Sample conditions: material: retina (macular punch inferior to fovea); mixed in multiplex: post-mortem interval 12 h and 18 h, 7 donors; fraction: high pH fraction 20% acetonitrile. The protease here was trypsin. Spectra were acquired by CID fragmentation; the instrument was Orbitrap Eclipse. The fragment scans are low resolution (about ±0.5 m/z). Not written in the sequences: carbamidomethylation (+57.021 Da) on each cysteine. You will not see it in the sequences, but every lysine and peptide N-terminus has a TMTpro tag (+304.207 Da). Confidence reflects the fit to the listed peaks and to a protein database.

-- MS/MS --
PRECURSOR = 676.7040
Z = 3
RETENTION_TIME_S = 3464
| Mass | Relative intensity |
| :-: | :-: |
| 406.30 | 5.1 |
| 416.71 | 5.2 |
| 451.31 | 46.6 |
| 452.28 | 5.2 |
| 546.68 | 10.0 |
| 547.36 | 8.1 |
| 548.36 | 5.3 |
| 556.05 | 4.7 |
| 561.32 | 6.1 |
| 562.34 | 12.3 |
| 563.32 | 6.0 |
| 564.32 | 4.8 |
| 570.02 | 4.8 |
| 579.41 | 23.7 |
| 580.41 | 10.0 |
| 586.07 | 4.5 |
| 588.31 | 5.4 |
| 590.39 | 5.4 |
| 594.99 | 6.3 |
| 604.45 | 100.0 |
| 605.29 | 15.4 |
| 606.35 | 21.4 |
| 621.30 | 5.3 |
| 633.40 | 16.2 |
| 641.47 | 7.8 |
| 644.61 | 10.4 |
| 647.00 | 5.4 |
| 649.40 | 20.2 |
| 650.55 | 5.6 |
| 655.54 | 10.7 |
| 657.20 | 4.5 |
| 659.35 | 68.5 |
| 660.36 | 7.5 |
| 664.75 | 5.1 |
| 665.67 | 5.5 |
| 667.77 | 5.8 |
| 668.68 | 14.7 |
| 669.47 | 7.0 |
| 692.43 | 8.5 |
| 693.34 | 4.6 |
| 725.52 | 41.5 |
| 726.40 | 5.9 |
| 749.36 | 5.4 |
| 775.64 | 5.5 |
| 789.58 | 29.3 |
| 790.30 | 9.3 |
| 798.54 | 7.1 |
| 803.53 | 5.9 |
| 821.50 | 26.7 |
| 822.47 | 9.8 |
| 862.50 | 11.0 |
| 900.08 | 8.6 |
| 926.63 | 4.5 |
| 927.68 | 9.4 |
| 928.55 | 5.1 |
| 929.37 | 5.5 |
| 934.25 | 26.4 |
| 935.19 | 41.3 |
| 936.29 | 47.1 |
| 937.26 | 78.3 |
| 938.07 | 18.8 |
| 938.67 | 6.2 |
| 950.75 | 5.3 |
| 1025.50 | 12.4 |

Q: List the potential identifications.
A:
* RIEEMEDELQK - confident, 99%

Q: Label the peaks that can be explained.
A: 451.31 [y1], 452.28 [y1 M+1], 546.68 [b6^2+], 561.32 [y2-18], 562.34 [y2-17], 563.32 [y2-17 M+1], 579.41 [y2], 580.41 [y2 M+1], 604.45 [b7^2+], 668.68 [b8^2+], 692.43 [y3], 693.34 [y3 M+1], 725.52 [b9^2+], 789.58 [b10^2+], 803.53 [y4-18], 821.50 [y4], 822.47 [y4 M+1], 936.29 [y5]

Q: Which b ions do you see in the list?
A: b6, b7, b8, b9 and b10.

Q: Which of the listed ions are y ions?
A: y1, y2, y3, y4 and y5.

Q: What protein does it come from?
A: Transport and Golgi organization protein 1 homolog (MIA3, Q5JRA6), residues 1572 to 1582.

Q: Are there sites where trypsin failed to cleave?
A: Missed cleavage count: 1; located after R1.